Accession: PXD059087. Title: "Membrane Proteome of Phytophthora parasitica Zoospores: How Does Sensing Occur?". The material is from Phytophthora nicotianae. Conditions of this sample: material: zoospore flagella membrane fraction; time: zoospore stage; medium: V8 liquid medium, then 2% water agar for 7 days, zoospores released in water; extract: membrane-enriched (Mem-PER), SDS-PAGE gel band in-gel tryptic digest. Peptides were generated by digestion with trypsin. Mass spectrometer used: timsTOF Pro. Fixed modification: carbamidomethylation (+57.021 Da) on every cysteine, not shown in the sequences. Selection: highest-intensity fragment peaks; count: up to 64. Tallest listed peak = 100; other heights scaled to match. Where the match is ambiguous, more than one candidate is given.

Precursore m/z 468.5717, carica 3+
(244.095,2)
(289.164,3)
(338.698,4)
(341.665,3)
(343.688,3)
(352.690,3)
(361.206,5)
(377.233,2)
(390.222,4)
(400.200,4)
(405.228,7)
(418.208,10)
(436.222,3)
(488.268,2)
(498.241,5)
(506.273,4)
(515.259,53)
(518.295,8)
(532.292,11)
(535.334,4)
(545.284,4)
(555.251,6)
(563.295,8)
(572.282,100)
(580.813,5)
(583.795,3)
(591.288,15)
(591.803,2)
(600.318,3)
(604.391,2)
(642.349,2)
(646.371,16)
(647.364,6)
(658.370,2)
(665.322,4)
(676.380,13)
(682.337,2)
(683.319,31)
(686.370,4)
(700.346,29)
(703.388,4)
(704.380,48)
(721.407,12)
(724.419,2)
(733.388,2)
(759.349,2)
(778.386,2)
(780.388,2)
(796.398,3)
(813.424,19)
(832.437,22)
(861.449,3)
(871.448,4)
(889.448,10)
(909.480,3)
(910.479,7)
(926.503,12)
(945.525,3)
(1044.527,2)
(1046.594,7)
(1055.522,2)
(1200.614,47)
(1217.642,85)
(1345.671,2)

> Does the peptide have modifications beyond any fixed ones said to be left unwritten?
None to report.

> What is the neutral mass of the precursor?
1402.693 Da, where the mass equals 3 times (m/z − 1.00728).

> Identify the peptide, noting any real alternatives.
- GEGPHLLQGPENR 0.99

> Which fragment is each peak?
244.095: b3+ | 289.164: y2+ | 341.665: y6-H2O++ | 343.688: b7-H2O++ | 352.690: b7++ | 400.200: y3-H2O+ | 405.228: internal GPHL | 418.208: y3+ | 436.222: b9-H2O++ | 515.259: y4+ | 532.292: y9++ | 555.251: y5-NH3+ | 563.295: a6+ | 572.282: y5+ | 580.813: y10++ | 591.288: b6+ | 600.318: y11-H2O++ | 646.371: internal PHLLQG | 665.322: y12-NH3++ | 676.380: a7+ | 682.337: y6-H2O+ | 683.319: y6-NH3+ | 686.370: b7-H2O+ | 700.346: y6+ | 704.380: b7+ | 796.398: y7-NH3+ | 813.424: y7+ | 832.437: b8+ | 871.448: b9-H2O+ | 889.448: b9+ | 909.480: y8-NH3+ | 926.503: y8+ | 1200.614: y11-NH3+ | 1217.642: y11+

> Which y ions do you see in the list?
y2, y3, y4, y5, y6, y7, y8, y9, y10 and y11.

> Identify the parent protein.
Acid phosphatase (L917_04022, W2LQM5), residues 329 to 341; the same sequence is also encoded elsewhere (other genes: 2).